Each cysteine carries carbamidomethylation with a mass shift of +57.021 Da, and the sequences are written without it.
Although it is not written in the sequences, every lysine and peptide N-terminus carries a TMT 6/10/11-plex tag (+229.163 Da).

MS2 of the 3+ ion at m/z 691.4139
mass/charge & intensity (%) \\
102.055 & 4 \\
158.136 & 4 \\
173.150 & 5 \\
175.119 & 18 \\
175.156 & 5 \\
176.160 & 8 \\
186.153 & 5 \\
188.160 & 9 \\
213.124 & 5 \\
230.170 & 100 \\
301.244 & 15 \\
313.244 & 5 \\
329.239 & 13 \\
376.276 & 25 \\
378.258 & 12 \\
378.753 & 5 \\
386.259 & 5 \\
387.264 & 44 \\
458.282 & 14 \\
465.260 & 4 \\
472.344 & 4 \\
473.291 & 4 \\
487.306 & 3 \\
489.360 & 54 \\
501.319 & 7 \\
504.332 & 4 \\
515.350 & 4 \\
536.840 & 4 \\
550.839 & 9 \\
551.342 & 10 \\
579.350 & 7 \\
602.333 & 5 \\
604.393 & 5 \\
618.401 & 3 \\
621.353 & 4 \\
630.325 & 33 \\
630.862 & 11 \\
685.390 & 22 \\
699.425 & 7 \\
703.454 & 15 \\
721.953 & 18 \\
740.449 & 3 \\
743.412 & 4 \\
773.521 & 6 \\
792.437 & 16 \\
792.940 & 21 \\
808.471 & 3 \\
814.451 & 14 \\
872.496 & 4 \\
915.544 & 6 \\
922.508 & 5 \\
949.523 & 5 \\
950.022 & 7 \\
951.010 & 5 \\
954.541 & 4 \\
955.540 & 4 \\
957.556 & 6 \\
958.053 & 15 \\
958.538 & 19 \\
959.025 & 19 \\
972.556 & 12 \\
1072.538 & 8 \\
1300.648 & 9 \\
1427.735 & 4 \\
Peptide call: VEGDLKGPDVDIK
Match confidence: confident, 99%
Other candidates: none in contention
PTMs: only the fixed ones
Monoisotopic mass: 2071.2134 Da
Precursor mass error: +3.1 ppm
Share of listed intensity explained: 57%
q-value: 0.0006
Neutral mass: 2071.220 Da
Order not fixed by the main ion series: G3-D4, P8-D9
Fragment assignments: 230.170 (cleaved tag), 489.360 (y2+), 630.325 (b4+), 376.276 (y1+), 685.390 (b9++), 792.940 (b11++ iso1), 721.953 (y9++), 792.437 (b11++), 301.244 (a1+), 703.454 (y4+), 458.282 (b2+), 329.239 (b1+), 972.556 (y7+), 551.342 (b6++ iso1), 550.839 (b6++), 579.350 (b7++), 915.544 (y6+), 604.393 (y3+), 602.333 (a4+), 955.540 (y7-H2O+ iso1), 954.541 (y7-H2O+), 743.412 (b5+), 872.496 (y12++), 102.055 (Imm-E), 487.306 (a3+)

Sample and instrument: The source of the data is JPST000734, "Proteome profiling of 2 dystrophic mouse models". This sample is of Mus musculus origin. Experimental condition: strain: C57BL/6 background; material: tibialis anterior muscle; health: mixed: healthy and Duchenne muscular dystrophy models; time: 16 weeks of age; multiplexed genotypes: wild type, mdx, mdx52 (3 mice each); fraction: IEF fraction 31. Protease for the digest: trypsin. Precursors were fragmented using HCD; instrument: Q Exactive.